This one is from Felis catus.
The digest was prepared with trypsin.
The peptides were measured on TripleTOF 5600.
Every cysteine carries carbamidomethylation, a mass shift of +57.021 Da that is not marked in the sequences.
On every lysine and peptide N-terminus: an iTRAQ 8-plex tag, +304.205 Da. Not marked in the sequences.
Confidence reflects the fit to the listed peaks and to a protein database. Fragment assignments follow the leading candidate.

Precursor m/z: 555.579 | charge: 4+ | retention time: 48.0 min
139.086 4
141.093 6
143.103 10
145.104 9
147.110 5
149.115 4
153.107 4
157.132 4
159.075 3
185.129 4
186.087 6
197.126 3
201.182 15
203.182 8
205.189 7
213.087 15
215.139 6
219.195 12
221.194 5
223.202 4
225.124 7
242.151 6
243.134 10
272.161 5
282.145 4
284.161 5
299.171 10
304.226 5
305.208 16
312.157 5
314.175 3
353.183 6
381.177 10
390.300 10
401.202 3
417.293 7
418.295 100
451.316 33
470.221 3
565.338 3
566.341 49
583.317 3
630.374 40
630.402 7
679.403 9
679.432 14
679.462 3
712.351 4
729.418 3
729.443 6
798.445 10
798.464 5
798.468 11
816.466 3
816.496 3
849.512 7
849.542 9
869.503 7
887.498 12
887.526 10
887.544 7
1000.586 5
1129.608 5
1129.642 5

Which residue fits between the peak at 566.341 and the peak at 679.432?
For a gap of 113.091, the match is leucine or isoleucine (L/I), with residue mass 113.084.

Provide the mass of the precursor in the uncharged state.
The calculation (m/z − 1.00728) × 4 returns 2218.287 Da.

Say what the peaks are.
157.132 internal AL-CO, 159.075 internal SA, 185.129 internal AL, 186.087 internal QG, 213.087 internal PD, 215.139 internal LE-CO, 225.124 internal LE-H2O, 242.151 internal LQ, 243.134 internal LE, 272.161 internal SAL, 299.171 internal LQG, 312.157 internal PDV, 390.300 a(1), 401.202 internal SALE, 418.295 b(1), 451.316 y(1), 470.221 internal PDVSA, 566.341 y(2), 630.374 b(3), 679.432 y(3), 729.443 b(4), 798.468 b(5)-H2O, 816.466 b(5), 849.542 y(5), 869.503 b(6)-H2O, 887.526 b(6), 1000.586 b(7), 1129.642 b(8)

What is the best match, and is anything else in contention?
LPDVSALELQGLIDK, 99%

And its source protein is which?
Vitamin D-binding protein (GC, A0ABI7XRM3), residues 430 to 444.

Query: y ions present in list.
y1, y2, y3 and y5.

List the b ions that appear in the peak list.
b1, b3, b4, b5, b6, b7 and b8.

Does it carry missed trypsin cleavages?
Zero.